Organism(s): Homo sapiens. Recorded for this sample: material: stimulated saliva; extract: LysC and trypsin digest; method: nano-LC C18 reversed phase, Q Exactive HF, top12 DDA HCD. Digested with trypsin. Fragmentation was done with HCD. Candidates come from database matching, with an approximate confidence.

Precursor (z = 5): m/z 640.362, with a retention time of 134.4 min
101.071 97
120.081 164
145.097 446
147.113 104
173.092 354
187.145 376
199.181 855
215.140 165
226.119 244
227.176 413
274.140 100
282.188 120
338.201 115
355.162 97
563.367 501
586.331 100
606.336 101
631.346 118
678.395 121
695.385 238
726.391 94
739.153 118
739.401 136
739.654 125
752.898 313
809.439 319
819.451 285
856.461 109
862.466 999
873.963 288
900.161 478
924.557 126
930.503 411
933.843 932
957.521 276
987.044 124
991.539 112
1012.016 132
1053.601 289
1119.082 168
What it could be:
1) ILTATIENNRVILEIDNARLAADDFRLK (near certain, 99%)
PTMs: none
Molecular formula: C140H237N41O44
Calculated monoisotopic mass: 3196.7568 Da
Intensity explained: 79%
Bonds covered: 15 of 27
Species: Homo sapiens
Neutral mass: 3196.774 Da
Ions assigned: 862.466 -> y22^3+ | 933.843 -> y24^3+ | 199.181 -> a2 | 563.367 -> y4 | 900.161 -> y23^3+ | 145.097 -> int TA-CO | 227.176 -> b2 | 930.503 -> y16^2+ | 187.145 -> int LT-CO | 173.092 -> int TA | 809.439 -> y14^2+ | 752.898 -> y13^2+ | 873.963 -> y15^2+ | 819.451 -> y21^3+ | 957.521 -> y25^3+ | 695.385 -> y12^2+ | 215.140 -> int LT | 120.081 -> immonium F | 987.044 -> y17^2+ | 678.395 -> y5 | 282.188 -> y4^2+ | 147.113 -> y1 | 274.140 -> int TAT